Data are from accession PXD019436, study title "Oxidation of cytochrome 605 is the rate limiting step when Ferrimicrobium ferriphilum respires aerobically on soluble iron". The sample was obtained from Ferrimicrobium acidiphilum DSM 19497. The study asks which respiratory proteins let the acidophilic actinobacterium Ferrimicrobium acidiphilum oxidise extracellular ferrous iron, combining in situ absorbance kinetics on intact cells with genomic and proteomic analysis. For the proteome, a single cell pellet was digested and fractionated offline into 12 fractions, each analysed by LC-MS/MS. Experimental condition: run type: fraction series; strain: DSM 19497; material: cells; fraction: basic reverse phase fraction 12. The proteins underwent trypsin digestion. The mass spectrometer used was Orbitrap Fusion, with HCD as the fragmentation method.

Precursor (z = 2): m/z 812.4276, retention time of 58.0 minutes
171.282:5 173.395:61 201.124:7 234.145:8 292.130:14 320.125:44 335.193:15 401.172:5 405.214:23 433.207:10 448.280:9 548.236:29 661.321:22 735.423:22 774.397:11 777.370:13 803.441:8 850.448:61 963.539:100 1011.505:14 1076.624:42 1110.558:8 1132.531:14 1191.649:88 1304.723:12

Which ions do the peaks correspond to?
234.145 y2 +SK; 335.193 y3 +T; 448.280 y4 +L; 735.423 y7 +SSL; 850.448 y8 +D; 963.539 y9 +L; 1076.624 y10 +I; 1191.649 y11 +N[Deamidated]; 1304.723 y12 +I; 320.125 b3 +FGD; 433.207 b4 +I; 548.236 b5 +N[Deamidated]; 661.321 b6 +I; 774.397 b7 +L; 292.130 a3; 405.214 a4; 201.124 internal SL

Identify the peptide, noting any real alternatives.
FGDIN[Deamidated]ILDSSLLTSK (0.99)

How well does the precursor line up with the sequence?
The calculated m/z comes out at 812.4274, for an error of +0.2 ppm.

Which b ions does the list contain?
b3, b4, b5, b6 and b7.

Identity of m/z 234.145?
m/z 234.145 is y2: the last 2 residues (SK), charge 1+.